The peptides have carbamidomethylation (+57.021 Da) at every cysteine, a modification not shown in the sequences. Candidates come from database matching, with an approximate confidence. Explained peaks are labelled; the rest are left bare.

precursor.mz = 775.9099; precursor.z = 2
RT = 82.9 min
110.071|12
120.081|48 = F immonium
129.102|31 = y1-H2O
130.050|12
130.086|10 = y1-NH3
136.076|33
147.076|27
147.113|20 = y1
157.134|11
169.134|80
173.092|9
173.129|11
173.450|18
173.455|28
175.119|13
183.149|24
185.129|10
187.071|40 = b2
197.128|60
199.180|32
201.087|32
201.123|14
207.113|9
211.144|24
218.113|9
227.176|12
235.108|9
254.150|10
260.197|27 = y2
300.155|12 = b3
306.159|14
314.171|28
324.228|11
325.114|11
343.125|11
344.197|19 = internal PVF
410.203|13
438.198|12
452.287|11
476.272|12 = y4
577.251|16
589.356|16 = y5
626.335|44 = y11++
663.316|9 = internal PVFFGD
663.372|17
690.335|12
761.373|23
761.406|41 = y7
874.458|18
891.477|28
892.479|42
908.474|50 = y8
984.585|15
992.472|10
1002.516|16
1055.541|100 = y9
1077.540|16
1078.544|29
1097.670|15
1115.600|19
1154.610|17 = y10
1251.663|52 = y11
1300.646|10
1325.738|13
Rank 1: EGLPVFFGDITDLK (confident, 99%)
Calculated monoisotopic mass: 1549.8028 Da; Mass error: +1.6 ppm; Share of listed intensity explained: 38%; Bonds covered: 10 of 13; Protein: Glutathione-regulated potassium-efflux system protein KefC (SMUL_1182, A0AA86DZ61); Residues: 444-457; Taxon: Sulfurospirillum multivorans; Stretches of unproven order: E1-G2, G8-D9, T11-D12

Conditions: Organisms in this study: Sulfurospirillum multivorans and Sulfurospirillum cavolei NBRC 109482. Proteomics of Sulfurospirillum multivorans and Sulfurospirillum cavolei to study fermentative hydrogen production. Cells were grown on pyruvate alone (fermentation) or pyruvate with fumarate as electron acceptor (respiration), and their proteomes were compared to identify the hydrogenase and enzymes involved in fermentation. Sample details: material: cells; extract: crude extract, short SDS gel cleanup. enzyme=trypsin. Spectra were recorded on Orbitrap Fusion using HCD fragmentation.